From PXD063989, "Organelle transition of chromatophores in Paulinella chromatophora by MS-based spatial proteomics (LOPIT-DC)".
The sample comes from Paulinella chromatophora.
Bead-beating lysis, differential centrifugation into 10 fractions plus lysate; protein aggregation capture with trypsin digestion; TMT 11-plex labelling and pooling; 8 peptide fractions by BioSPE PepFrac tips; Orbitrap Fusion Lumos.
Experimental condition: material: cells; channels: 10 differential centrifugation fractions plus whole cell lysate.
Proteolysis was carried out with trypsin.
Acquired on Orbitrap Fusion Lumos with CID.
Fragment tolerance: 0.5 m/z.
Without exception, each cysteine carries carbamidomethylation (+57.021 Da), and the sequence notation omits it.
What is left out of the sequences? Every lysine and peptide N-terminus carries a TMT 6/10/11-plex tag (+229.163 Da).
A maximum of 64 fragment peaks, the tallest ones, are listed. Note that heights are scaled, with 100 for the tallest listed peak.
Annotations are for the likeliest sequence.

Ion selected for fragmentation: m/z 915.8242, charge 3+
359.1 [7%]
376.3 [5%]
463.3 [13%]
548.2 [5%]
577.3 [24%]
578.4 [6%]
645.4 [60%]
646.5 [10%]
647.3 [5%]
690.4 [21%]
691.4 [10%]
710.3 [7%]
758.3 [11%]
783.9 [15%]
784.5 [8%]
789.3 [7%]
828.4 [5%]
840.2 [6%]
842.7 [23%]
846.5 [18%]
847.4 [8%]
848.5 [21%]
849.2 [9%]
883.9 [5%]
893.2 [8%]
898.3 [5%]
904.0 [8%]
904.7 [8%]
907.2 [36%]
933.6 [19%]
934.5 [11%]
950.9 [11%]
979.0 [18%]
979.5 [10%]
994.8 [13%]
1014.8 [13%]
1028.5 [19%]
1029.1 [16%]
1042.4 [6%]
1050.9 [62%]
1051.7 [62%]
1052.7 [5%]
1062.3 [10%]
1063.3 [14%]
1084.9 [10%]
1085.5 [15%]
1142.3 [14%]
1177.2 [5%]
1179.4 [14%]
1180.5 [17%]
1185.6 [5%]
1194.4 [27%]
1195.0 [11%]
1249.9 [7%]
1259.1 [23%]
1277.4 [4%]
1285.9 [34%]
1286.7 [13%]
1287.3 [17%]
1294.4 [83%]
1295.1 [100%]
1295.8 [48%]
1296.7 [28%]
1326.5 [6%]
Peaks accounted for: y1 at 376.3; y2 at 463.3; y3 at 577.3; y4 at 690.4; y5 at 789.3; y6 at 846.5; y7 at 933.6; y9 2+ at 710.3; y10 2+ at 783.9; y11 2+ at 848.5; y13 2+ at 994.8; y14 2+ at 1050.9; y17 2+ at 1194.4; b1 at 359.1; b4 at 645.4; b5 at 758.3; b8 at 1179.4; b9 at 1326.5; b10 2+ at 842.7; b11 2+ at 907.2; b12 2+ at 950.9; b13 2+ at 979.0; b14 2+ at 1028.5; b15 2+ at 1085.5; b16 2+ at 1142.3; y6-H2O at 828.4; y3 iso1 at 578.4; b4 iso1 at 646.5; y4 iso1 at 691.4; y6 iso1 at 847.4; y7 iso1 at 934.5
Best candidate: EGNDLYEEFKESGVINSK
Estimated probability: 99%
Calculated mass: 2744.4477 Da | Share of listed intensity explained: 47% | Backbone bonds with an ion: 14 of 17 | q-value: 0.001 | Measured neutral mass: 2744.451 Da